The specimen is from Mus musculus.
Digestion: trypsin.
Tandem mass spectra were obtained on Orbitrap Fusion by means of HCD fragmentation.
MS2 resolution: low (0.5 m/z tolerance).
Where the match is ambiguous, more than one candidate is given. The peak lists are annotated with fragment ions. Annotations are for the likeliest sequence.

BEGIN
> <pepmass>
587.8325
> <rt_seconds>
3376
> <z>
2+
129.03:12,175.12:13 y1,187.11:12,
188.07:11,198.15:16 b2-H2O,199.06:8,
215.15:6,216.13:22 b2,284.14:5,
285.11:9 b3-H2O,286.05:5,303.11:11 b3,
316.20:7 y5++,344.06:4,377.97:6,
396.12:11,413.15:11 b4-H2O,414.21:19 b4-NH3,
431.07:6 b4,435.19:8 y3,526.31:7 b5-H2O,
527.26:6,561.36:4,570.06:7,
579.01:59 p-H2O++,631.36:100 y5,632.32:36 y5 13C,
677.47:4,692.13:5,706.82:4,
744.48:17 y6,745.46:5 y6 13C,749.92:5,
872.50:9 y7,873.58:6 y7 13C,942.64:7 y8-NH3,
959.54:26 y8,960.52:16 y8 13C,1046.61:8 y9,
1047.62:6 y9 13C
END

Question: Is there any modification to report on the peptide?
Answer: Negative.

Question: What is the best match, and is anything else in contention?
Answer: QSSQIPVFIR
Certainty: 99%